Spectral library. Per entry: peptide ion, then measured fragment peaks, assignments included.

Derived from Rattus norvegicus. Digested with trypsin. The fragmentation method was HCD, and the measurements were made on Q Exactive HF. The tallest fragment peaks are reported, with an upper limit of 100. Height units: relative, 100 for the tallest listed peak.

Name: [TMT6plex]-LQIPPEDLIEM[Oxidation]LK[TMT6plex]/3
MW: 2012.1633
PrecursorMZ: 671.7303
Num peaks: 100
101.072 4 immonium Q
102.055 2 immonium E
110.072 3
115.087 2
120.081 15
136.076 20
166.087 3
175.119 3
183.150 2
203.103 9
211.145 8
215.066 5
221.094 2
230.171 14 intact tag
239.140 5
243.135 2
259.075 3
279.135 2
291.135 2
301.246 2
304.304 3
317.128 2
329.239 7
334.181 2
341.228 2
343.256 3 b1+
350.099 3
350.140 2
353.182 18
359.204 3
375.274 2
376.221 2
376.276 48 y1+
378.130 9
379.197 3
417.141 2
418.125 2
418.230 4
424.220 9
433.299 3
435.152 36
439.184 15 internal-PPED
442.325 3
443.327 5
447.314 2
453.751 3
471.313 7 b2+
477.327 2
489.360 14 y2+
505.323 3
523.345 20
526.268 4
530.279 2
544.377 6
546.381 8
548.237 8
552.264 2 internal-PPEDL
556.404 3 a3+
571.366 22
572.370 100
578.369 2
584.398 30 b3+
593.352 4
594.381 12
609.857 3
636.400 6 y3+
643.444 16
650.391 3
660.425 2
661.410 4
673.406 4
675.427 2
677.865 2
681.416 24
683.411 4
699.429 4
701.440 9 y4-CH4SO+
702.431 4
712.375 2
717.396 5
721.399 5
747.441 3
758.434 2
765.440 11 y4+
770.405 4
775.454 10
794.501 12
812.508 4
835.449 3
883.479 2
906.490 3
907.550 2 b6+
922.516 3
927.540 4
964.604 2
975.569 4
993.549 2
1022.571 14 b7+
1135.653 7 b8+
1217.654 2 y8-H2O+
Confidence: confident

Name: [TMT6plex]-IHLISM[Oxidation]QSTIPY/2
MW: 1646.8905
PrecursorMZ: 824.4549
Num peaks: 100
101.071 13 immonium Q
102.056 4
104.053 4 immonium M
110.072 25 immonium H
120.081 14
136.076 17 immonium Y
155.082 4
159.091 4
169.134 5
171.077 4
175.119 14
175.157 4
211.145 6 internal-IP
216.785 18
216.811 8
227.104 4
230.171 48 intact tag
248.181 22
274.187 4
279.134 100 y2+
281.124 6
299.138 4
304.297 5
343.256 7 b1+
363.134 9 internal-SM[Oxidation]Q
376.276 34
386.260 4
397.264 4
433.301 9
461.774 9 b6-H2O++
463.309 7
470.781 8 b6++
473.330 6
477.325 8
479.291 12
480.314 14 b2+
489.364 3
502.813 5
504.772 5
505.272 8
515.342 4
520.811 10
534.809 38 b7++
544.345 4
564.347 3
569.319 17 b8-H2O++
577.285 6
578.332 12 b8++
587.847 5
588.339 3
590.408 6
593.398 22 b3+
597.833 5
607.335 4
610.837 37
619.843 27 b9-H2O++
680.375 5
680.887 4
695.379 5
706.486 33 b4+
719.356 4
727.879 5
728.476 3
736.444 3
737.373 4
740.461 4
776.400 6
789.467 5
790.525 5
792.464 3
793.515 10 b5+
803.131 4
808.926 4
815.456 5 parent-H2O++
818.446 4
819.094 5
850.444 4
886.504 3
900.506 4
915.033 3
940.548 9 b6+
947.994 4
966.028 6
989.517 4
1003.513 4
1049.562 4
1068.599 4 b7+
1121.571 4
1150.576 3 y10-H2O+
1157.594 6
1158.072 5
1158.598 8
1174.677 5
1206.561 4
1238.669 9 b9-H2O+
1256.682 4 b9+
1257.703 4
1287.759 4
1351.759 5 b10-H2O+
1369.755 4 b10+
Confidence: confident